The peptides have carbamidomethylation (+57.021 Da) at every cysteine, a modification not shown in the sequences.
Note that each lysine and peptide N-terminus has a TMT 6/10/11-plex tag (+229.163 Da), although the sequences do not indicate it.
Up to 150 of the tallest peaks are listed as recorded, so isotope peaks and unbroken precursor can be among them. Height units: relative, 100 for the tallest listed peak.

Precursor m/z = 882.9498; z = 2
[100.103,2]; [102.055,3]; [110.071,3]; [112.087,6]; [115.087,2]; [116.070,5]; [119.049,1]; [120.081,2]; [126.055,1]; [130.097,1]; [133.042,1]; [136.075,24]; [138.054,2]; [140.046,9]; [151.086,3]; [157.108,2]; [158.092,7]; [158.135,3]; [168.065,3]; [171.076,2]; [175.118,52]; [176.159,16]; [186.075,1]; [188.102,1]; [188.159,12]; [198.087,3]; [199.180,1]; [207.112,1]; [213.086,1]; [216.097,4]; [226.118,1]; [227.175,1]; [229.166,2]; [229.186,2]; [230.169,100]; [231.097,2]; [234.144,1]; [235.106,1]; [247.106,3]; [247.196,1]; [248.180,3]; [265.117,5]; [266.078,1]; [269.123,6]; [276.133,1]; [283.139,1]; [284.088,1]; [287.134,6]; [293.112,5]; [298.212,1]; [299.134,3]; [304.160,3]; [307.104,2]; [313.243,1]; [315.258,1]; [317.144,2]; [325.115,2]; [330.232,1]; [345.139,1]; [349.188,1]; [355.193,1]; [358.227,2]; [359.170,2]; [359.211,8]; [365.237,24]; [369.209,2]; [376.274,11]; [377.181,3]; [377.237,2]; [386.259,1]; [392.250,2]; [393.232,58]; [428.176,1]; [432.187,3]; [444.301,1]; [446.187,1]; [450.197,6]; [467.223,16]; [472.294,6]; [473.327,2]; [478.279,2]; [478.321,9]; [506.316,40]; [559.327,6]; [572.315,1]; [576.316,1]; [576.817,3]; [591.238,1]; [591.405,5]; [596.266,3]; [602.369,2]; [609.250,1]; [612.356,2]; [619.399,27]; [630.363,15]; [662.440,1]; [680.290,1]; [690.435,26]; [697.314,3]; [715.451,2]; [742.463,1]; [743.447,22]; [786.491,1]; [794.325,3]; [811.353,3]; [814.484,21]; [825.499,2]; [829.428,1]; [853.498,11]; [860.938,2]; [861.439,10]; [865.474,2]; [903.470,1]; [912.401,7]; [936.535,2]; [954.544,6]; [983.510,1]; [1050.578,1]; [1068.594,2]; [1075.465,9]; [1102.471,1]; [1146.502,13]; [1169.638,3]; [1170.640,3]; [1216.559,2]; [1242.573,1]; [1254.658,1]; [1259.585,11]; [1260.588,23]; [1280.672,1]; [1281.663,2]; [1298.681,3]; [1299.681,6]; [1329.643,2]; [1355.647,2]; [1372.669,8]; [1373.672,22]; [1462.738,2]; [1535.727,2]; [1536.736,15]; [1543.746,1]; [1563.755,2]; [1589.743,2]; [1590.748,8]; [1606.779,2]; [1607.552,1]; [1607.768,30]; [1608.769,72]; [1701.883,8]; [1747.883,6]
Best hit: YLLAYTNTEYER
Confidence: high
Alternative assignments: none
PTMs: only the fixed ones
Theoretical neutral mass: 1763.8933 Da
Error: -4.7 ppm
Cleavages seen: 11 of 11
Identified fragments: E immonium = 102.055 | R-NH3 immonium = 112.087 | Y immonium = 136.075 | y1-H2O = 157.108 | y1-NH3 = 158.092 | y1 = 175.118 | internal TN-CO = 188.102 | internal TN-H2O = 198.087 | internal LL-CO = 199.180 | internal AY-CO = 207.112 | internal TE-H2O = 213.086 | internal TN = 216.097 | internal LL = 227.175 | whole tag = 230.169 | internal TE = 231.097 | internal AY = 235.106 | internal YT-H2O = 247.106 | internal YT = 265.117 | y2-NH3 = 287.134 | internal EY = 293.112 | internal LLA = 298.212 | internal TNT-H2O = 299.134 | y2 = 304.160 | internal TNT = 317.144 | internal NTE = 345.139 | a1 = 365.237 | b1 = 393.232 | internal TNTE = 446.187 | y3-NH3 = 450.197 | y3 = 467.223 | a2 = 478.321 | b2 = 506.316 | a3 = 591.405 | y4 = 596.266 | b3 = 619.399 | a4 = 662.440 | y5-NH3 = 680.290 | b4 = 690.435 | y5 = 697.314 | y6-NH3 = 794.325 | y6 = 811.353 | a5 = 825.499 | b5 = 853.498 | y7 = 912.401 | b6-H2O = 936.535 | b6 = 954.544 | b7-H2O = 1050.578 | b7 = 1068.594 | y8 = 1075.465 | y9 = 1146.502 | b8 = 1169.638 | b8 isotope = 1170.640 | y10 = 1259.585 | b9-H2O = 1280.672 | b9 = 1298.681 | y11-NH3 = 1355.647 | y11 = 1372.669

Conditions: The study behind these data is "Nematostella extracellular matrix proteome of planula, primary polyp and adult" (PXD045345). The sample was taken from Nematostella vectensis. The sample: material: decellularized mesoglea (extracellular matrix). Enzymatic digestion was performed using trypsin. Instrument of acquisition: Q Exactive.